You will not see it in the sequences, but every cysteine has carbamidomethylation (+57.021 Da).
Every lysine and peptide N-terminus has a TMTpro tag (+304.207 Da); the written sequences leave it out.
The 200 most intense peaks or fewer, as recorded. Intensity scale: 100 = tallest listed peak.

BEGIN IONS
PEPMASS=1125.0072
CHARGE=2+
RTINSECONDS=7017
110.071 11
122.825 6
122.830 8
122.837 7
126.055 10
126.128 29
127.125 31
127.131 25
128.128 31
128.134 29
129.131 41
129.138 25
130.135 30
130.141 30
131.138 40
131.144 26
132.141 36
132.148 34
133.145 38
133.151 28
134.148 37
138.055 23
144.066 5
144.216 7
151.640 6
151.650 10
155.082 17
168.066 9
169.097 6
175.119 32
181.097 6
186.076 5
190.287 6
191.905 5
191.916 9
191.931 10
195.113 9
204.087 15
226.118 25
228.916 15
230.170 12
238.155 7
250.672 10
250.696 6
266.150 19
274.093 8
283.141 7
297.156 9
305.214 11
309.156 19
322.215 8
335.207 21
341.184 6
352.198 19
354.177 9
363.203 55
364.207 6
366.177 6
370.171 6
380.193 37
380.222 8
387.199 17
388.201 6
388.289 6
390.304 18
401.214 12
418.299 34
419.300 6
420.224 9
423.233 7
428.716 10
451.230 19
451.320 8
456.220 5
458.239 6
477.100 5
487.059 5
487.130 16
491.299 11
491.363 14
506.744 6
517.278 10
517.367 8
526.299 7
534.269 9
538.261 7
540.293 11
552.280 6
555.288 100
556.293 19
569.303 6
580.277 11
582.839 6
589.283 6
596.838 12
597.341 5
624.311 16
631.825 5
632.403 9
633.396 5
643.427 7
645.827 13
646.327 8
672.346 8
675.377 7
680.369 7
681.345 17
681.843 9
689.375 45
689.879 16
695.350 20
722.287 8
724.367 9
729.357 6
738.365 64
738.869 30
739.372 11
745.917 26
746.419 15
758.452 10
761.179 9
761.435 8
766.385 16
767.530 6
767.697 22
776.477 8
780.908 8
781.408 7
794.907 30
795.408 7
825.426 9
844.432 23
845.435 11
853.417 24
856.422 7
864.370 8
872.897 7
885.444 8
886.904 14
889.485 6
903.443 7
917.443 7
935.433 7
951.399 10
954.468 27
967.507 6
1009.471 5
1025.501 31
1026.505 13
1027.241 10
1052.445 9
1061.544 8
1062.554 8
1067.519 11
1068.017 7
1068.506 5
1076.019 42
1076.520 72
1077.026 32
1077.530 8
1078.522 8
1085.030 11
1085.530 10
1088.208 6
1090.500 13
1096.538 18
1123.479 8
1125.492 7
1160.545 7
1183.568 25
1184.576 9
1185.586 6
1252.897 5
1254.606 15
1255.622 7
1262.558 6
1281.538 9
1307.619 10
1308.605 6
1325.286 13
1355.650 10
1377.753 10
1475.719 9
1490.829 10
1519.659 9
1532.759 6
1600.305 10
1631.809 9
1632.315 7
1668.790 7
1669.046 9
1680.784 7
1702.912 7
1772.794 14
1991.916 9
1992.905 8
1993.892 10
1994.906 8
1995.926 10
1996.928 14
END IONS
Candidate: IVDEQGDMDFQIS[+79.9663]PDR, 90%
Modified residues: phosphorylation on S13; Share of listed intensity explained: 32%; Cleavages seen: 7 of 15; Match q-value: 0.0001; Protein match: Ankyrin-2 (Ank2, Q8C8R3); Species: Mus musculus; Stretches of unproven order: D3-E4, Q5-D7, M8-D9, F10-S13, P14-D15
Fragment annotation: 1076.520 = prec-H3PO4 2+ M+1, 1076.019 = prec-H3PO4 2+, 129.131 = reporter ion, 131.138 = reporter ion, 133.145 = reporter ion, 134.148 = reporter ion, 132.141 = reporter ion, 418.299 = b1, 132.148 = reporter ion, 175.119 = y1, 1077.026 = prec-H3PO4 2+ M+2, 127.125 = reporter ion, 128.128 = reporter ion, 130.135 = reporter ion, 130.141 = reporter ion, 128.134 = reporter ion, 126.128 = reporter ion, 133.151 = reporter ion, 131.144 = reporter ion, 129.138 = reporter ion, 127.131 = reporter ion, 844.432 = y7-H3PO4, 390.304 = a1, 387.199 = y3, 1090.500 = y9-H3PO4, 305.214 = tag ion, 845.435 = y7-H3PO4 M+1, 1307.619 = b9, 1519.659 = y13-H3PO4, 1077.530 = prec-H3PO4 2+ M+3, 761.435 = b4, 517.367 = b2, 1062.554 = b7 M+1, 1061.544 = b7, 569.303 = y5-H3PO4, 370.171 = y3-NH3, 1262.558 = y11-H3PO4, 388.201 = y3 M+1, 419.300 = b1 M+1, 456.220 = y4-H3PO4

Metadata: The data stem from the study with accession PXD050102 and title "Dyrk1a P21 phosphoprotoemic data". The sample analysed here came from Mus musculus. Sample details: material: whole brain; time: postnatal day 21; extract: phosphopeptide immunoaffinity enrichment. Proteins were cut into peptides with trypsin. Peptides were fragmented with HCD and the spectra were recorded on Orbitrap Fusion.